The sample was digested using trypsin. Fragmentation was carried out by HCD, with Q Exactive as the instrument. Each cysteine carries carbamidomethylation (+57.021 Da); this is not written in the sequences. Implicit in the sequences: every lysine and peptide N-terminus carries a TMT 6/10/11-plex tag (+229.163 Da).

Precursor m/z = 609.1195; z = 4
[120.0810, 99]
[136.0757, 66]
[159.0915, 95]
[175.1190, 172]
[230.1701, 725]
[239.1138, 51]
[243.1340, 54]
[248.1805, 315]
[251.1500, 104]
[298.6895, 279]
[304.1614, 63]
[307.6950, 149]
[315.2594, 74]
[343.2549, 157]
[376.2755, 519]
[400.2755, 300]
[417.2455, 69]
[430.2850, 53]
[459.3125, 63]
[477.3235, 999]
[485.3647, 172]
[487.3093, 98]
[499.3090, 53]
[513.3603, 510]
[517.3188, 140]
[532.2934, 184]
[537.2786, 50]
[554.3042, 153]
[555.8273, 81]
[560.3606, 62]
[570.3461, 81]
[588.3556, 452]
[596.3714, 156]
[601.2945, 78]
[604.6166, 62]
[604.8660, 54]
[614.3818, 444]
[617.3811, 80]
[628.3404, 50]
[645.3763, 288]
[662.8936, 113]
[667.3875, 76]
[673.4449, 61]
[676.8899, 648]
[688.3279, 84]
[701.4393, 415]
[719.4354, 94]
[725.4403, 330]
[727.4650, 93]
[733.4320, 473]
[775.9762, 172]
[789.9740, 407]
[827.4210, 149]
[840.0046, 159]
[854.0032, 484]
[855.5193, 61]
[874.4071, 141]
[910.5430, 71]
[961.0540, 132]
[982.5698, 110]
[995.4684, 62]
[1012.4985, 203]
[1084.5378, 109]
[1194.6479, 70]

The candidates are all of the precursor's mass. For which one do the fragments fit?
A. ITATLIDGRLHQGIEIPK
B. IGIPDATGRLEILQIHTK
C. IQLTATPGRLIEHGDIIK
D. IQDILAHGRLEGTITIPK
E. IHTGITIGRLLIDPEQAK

Answer: B
Matched b and y ions stand at 2 for A, 18 for B, 2 for C, 3 for D and 2 for E.

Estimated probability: 99%
Interpreted peaks:
- 230.1701: cleaved tag
- 239.1138: internal-HT
- 243.1340: internal-LE
- 251.1500: internal-IH
- 298.6895: y3-H2O++
- 307.6950: y3++
- 315.2594: a1
- 343.2549: b1
- 376.2755: y1
- 400.2755: b2
- 459.3125: y2-H2O
- 477.3235: y2
- 485.3647: a3
- 513.3603: b3
- 555.8273: b9++
- 570.3461: y13+++
- 596.3714: y3-H2O
- 604.6166: prec-H2O++++
- 604.8660: prec-NH3++++
- 614.3818: y3
- 676.8899: b11++
- 725.4403: b5
- 727.4650: y4
- 733.4320: b12++
- 789.9740: b13++
- 854.0032: b14++
- 855.5193: y5
- 910.5430: b15++
- 961.0540: y15++